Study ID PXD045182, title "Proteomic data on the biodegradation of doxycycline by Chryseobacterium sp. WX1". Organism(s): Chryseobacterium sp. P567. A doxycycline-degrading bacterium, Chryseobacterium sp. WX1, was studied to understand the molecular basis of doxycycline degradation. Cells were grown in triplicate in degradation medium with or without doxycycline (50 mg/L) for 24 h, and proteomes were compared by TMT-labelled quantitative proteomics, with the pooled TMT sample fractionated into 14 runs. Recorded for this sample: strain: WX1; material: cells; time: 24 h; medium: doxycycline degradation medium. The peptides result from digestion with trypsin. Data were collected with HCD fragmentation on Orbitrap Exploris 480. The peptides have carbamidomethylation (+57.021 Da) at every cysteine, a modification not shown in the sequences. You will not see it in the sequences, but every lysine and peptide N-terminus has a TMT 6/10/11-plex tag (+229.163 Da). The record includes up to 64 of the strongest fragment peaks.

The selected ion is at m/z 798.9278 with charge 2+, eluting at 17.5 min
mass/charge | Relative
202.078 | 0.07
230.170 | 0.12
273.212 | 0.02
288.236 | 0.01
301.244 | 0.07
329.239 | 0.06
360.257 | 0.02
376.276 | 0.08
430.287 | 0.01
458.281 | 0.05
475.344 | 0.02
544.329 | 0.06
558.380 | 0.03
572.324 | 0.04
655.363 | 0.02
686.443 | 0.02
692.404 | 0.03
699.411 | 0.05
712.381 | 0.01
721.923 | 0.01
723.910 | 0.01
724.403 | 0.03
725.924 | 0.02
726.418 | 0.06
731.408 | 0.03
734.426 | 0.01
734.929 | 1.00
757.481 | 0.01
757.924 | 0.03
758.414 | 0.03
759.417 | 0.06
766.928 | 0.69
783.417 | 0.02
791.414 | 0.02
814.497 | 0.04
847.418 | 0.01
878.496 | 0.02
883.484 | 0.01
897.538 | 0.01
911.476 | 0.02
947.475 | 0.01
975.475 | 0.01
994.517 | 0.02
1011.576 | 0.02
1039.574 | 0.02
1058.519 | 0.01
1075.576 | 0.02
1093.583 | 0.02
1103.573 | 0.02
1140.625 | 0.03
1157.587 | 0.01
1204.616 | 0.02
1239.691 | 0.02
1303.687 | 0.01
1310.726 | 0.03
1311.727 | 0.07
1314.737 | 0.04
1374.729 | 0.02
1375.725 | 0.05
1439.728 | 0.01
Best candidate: VENM[Oxidation]GAQM[Oxidation]VK
P(correct): 90%
Modifications: oxidation on M4 and oxidation on M8
Elemental formula: C61[13C]8H119N15[15N]2O21S2
Mass error: -0.4 ppm
Bonds covered: 8 of 9
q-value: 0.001
Precursor neutral mass: 1595.841 Da
Matched peaks:
230.170,cleaved tag
301.244,a1
329.239,b1
376.276,y1
430.287,a2
458.281,b2
475.344,y2
544.329,a3
558.380,y3-CH4SO
572.324,b3
655.363,b4-CH4SO
686.443,y4-CH4SO
712.381,b5-CH4SO
757.481,y5-CH4SO
766.928,precursor-CH4SO(2+)
783.417,b6-CH4SO
814.497,y6-CH4SO
847.418,b6
878.496,y6
911.476,b7-CH4SO
947.475,a7
975.475,b7
1058.519,b8-CH4SO
1075.576,y8-CH4SO
1157.587,b9-CH4SO
1204.616,y9-CH4SO